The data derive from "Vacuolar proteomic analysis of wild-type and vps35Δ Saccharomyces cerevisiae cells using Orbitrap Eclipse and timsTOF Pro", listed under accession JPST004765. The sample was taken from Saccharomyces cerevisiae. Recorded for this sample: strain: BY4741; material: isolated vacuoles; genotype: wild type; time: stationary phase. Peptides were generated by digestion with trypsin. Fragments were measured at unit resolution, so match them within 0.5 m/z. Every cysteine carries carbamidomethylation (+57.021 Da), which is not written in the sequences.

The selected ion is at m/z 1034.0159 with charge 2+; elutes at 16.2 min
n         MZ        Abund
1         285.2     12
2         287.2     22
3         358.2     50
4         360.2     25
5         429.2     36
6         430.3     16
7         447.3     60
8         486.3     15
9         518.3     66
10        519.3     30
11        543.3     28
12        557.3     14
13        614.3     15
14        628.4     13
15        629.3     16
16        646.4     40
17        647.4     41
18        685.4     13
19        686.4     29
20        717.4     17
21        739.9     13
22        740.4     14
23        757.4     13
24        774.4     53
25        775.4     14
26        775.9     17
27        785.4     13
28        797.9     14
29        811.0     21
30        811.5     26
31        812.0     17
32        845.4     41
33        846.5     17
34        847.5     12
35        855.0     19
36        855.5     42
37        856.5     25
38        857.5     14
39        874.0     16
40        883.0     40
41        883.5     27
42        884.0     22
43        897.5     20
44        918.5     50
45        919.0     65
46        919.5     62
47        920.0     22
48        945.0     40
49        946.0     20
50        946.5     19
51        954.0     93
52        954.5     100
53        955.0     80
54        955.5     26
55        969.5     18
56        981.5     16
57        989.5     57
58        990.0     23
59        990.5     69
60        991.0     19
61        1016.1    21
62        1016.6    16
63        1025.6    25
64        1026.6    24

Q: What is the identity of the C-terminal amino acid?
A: A, alanine.

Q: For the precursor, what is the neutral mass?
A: Taking the proton mass 1.00728 off the m/z and then multiplying by 2 gives 2066.017 Da.

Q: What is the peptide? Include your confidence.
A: EILSGFHNAGPVAGAGAASGAAAA - 0.99

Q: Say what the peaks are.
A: 360.2 is y5 | 447.3 is y6 | 518.3 is y7 | 646.4 is y9 | 717.4 is y10 | 774.4 is y11 | 845.4 is y12 | 647.4 is b6 | 969.5 is b9 | 1026.6 is b10 | 883.0 is b20^2+ | 918.5 is b21^2+ | 954.0 is b22^2+ | 989.5 is b23^2+ | 285.2 is y4-H2O | 628.4 is y9-H2O | 629.3 is b6-H2O | 519.3 is y7 13C | 775.4 is y11 13C | 846.5 is y12 13C

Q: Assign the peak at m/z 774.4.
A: The peak at m/z 774.4 comes from y11, that is, the last 11 residues (GAGAASGAAAA), charge 1+.

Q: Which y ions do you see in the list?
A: y5, y6, y7, y9, y10, y11 and y12.